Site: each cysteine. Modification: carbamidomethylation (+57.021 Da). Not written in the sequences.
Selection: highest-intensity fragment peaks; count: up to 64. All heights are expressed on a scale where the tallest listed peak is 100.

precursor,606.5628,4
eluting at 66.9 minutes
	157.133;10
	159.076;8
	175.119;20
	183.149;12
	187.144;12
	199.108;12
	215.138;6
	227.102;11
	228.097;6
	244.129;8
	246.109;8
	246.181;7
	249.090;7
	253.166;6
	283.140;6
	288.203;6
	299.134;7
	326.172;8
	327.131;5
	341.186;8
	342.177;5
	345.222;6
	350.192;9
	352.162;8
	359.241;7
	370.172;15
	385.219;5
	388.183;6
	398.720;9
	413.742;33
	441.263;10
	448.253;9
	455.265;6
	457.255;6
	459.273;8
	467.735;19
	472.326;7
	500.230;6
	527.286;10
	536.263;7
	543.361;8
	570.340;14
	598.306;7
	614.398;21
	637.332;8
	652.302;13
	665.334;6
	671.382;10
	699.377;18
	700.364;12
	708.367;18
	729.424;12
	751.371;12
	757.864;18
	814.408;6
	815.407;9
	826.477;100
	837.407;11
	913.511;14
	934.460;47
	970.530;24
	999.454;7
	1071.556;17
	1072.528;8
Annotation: y1 175.12, b2-NH3 253.17, int. PLD 326.17, b6-H2O 2+ 341.19, y3 345.22, b6 2+ 350.19, b3 385.22, b7 2+ 398.72, b8 2+ 455.27, y8 2+ 467.74, y9 2+ 536.26, b5 570.34, y5 637.33, a6 671.38, b6 699.38, y6 708.37, y14 2+ 757.86, y15 2+ 814.41, y7 837.41, y8 934.46
First choice: IRDGKEPLDASAVHPEAYEVAR - very strong, 99%
Mods: none
Calculated mass: 2422.2241 Da
Precursor mass error: -0.8 ppm
Intensity explained: 32%
Bonds covered: 12 of 21
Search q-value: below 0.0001
Source protein: Small ribosomal subunit protein bS1 (SPOA0306, Q5LKS3)
Position in protein: 550-571
Taxon: Ruegeria pomeroyi
Precursor neutral mass: 2422.222 Da
Stretches of unproven order: I1-D3, G4-K5, D9-V13, Y18-E19, V20-A21

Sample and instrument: The study's record names Alteromonas macleodii and Ruegeria pomeroyi DSS-3. Sample details: strain: DSS-3; material: cells; medium: acetate. The proteins were cleaved with trypsin. Source instrument: Orbitrap Fusion.